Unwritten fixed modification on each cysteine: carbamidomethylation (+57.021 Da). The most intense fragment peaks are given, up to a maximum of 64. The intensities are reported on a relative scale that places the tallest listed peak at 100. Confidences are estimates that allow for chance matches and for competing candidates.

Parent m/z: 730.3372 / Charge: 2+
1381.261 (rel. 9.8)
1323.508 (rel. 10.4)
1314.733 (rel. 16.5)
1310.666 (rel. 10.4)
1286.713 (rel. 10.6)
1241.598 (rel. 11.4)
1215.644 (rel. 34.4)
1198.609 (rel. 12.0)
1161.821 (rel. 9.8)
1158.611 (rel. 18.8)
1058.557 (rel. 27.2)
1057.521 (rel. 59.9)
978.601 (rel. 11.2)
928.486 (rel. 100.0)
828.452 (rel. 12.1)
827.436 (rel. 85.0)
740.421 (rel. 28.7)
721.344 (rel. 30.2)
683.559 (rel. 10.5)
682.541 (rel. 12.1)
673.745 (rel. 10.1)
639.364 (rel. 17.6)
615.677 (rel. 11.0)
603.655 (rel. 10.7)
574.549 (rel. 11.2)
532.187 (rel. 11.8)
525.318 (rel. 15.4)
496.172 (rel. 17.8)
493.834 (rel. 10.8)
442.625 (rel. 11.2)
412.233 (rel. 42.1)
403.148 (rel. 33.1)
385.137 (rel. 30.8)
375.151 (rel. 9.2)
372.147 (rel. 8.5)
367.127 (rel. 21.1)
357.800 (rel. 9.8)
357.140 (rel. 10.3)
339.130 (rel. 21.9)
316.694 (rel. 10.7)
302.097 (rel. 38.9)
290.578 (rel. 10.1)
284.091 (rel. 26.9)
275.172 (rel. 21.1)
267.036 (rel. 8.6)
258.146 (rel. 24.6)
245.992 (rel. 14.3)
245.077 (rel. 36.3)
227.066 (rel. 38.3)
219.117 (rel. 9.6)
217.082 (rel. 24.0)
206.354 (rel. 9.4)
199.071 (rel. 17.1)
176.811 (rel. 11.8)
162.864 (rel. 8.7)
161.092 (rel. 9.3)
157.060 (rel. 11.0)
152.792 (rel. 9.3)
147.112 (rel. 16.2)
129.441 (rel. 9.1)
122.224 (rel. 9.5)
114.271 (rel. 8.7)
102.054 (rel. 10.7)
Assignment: (ac)-SDGTETSTNLHQK, high, 99%
Formula: C58H94N18O26; Monoisotopic mass: 1458.6587 Da; Error: +0.8 ppm; Bond coverage: 10 of 12; Observed mass: 1458.660 Da; Residues whose order the peaks leave open: S1-D2, S7-T8
Fragment annotation: 102.054 is a1, 147.112 is y1, 217.082 is a2, 227.066 is b2-H2O, 245.077 is b2, 258.146 is y2-NH3, 275.172 is y2, 284.091 is b3-H2O, 302.097 is b3, 375.151 is a4, 385.137 is b4-H2O, 403.148 is b4, 412.233 is y3, 525.318 is y4, 532.187 is b5, 639.364 is y5, 721.344 is precursor-H2O^2, 827.436 is y7, 928.486 is y8, 1057.521 is y9

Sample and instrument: Origin (species): Homo sapiens. The protein sample was treated with trypsin for digestion. MS/MS fragmentation: HCD.